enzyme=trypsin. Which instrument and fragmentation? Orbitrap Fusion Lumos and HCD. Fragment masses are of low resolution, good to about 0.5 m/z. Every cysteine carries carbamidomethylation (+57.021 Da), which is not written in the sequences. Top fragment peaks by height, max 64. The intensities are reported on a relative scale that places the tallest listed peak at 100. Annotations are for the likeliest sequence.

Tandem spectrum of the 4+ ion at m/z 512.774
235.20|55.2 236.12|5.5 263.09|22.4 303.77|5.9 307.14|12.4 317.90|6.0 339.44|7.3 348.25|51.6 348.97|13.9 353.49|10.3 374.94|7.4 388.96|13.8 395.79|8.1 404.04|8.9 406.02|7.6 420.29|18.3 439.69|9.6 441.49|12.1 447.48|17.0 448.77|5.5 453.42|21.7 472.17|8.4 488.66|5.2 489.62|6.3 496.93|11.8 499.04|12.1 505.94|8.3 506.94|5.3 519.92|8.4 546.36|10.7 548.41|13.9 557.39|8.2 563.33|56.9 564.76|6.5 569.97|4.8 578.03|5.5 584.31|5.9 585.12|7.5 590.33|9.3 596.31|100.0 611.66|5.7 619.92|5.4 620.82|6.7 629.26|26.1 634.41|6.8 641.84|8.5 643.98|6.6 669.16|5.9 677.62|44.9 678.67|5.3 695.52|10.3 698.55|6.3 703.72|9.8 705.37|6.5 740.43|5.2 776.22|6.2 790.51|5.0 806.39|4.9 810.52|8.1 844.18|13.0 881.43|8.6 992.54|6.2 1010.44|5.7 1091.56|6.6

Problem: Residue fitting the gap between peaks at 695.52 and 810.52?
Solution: The observed gap, 115.00, agrees with the residue mass of aspartate (D), 115.03.

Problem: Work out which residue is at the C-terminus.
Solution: The residue is lysine (K).

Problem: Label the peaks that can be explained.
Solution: y2 +CK = 307.14, y3 +L = 420.29, y4 +K = 548.41, y5 +F = 695.52, y5 2+ = 348.25, y6 +D = 810.52, y7 +A = 881.43, y7 2+ = 441.49, y8 +E = 1010.44, y8 2+ = 505.94, y14 2+ = 844.18, y14 3+ = 563.33, y15 3+ +V = 596.31, b2 +YV = 263.09, b7 2+ = 448.77, b9 2+ +AA = 519.92, b10 2+ +E = 584.31, b11 2+ +A = 619.92, b12 2+ +D = 677.62, y8-H2O = 992.54, y8-H2O 2+ = 496.93, a2 = 235.20

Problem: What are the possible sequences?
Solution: YVVHRIQAAEADFKLCK (prob. 99%)

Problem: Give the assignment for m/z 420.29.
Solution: The peak at m/z 420.29 is the ion y3, which here means the last 3 residues (LCK), charge 1+.

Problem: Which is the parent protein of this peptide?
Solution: Small ribosomal subunit protein eS4 (rps-4, Q9N3X2), residues 108 to 124.

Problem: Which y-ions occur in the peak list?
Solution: y2, y3, y4, y5, y6, y7, y8, y14 and y15.